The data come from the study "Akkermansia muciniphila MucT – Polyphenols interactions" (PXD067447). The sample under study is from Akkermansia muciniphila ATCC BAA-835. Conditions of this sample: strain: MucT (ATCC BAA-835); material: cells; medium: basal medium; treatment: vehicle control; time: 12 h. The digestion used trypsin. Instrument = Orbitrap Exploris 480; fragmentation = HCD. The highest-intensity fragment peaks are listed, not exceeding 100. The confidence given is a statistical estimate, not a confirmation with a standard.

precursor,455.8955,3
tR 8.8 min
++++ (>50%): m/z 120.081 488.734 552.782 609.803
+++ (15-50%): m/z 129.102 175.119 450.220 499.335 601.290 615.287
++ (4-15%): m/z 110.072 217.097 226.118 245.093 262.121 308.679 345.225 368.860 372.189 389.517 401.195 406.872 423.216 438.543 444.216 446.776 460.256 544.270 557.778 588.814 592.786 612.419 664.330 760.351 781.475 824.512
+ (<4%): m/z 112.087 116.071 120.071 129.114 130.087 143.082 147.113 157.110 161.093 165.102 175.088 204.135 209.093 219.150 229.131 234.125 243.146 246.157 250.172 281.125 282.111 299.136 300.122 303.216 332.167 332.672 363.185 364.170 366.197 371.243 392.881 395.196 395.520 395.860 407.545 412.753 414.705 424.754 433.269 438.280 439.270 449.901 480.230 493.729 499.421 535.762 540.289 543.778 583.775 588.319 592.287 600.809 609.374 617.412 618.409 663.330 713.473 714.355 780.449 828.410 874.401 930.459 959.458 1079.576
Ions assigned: 175.119 y1 +R; 246.157 y2 +A; 345.225 y3 +V; 460.256 y4 +D; 308.679 y5 2+ +R; 366.197 y6 2+ +D; 423.216 y7 2+ +N; 488.734 y8 2+ +M; 552.782 y9 2+ +K; 368.860 y9 3+; 609.803 y10 2+ +N; 406.872 y10 3+; 262.121 b2 +FN; 157.110 y1-H2O; 229.131 y2-NH3; 714.355 y6-NH3; 828.410 y7-NH3; 414.705 y7-NH3 2+; 480.230 y8-NH3 2+; 543.778 y9-H2O 2+; 544.270 y9-NH3 2+; 600.809 y10-H2O 2+; 601.290 y10-NH3 2+; 245.093 b2-NH3; 234.125 a2; 450.220 prec-NH3 3+; 243.146 internal-NK; 112.087 Imm-R-NH3; 120.081 Imm-F; 129.114 Imm-R
Proposed peptide: FNKMNDRDVAR [0.99]
Modifications: none
Elemental formula: C56H92N20O18S
Calculated monoisotopic mass: 1364.6619 Da
Cleavages seen: 10 of 10
From protein: Peptidoglycan-binding LysM (Amuc_0657, B2UPV9)
Location: 244-254
Organism: Akkermansia muciniphila
Measured neutral mass: 1364.665 Da
Order not fixed by the main ion series: none